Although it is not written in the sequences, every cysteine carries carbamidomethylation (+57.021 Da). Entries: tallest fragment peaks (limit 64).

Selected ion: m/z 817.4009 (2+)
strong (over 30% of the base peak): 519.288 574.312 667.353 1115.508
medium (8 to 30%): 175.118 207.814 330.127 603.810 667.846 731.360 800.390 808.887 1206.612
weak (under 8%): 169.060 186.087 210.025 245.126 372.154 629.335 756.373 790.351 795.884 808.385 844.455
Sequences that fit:
1. GQDADFRLPDTGVSR - 0.99
Modified residues: none | Calculated monoisotopic mass: 1632.7856 Da | Precursor error: +1.0 ppm | Protein: FHA domain-containing protein (RAM_00285, A0A9R0NQ35) | Residues: 343-357 | Organism: Amycolatopsis mediterranei | Observed mass: 1632.787 Da | Order not fixed by the main ion series: G1-Q2, F6-R7, P9-D10, T11-S14
Peak assignments:
169.060 → b2-NH3
175.118 → y1
186.087 → b2
245.126 → y2-NH3
372.154 → b4
519.288 → y5
574.312 → y10(2+)
667.353 → y12(2+)
731.360 → y7
790.351 → b7
808.385 → precursor-H2O(2+)
808.887 → precursor-NH3(2+)
844.455 → y8
1115.508 → b10

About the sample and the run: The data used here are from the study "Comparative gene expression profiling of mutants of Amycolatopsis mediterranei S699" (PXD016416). Source species: Amycolatopsis mediterranei S699. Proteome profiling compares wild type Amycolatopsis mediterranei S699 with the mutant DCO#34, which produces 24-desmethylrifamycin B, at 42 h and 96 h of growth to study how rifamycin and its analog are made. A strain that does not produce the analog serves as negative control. The sample: material: cells. Digestion protease: trypsin. These spectra were measured on Q Exactive.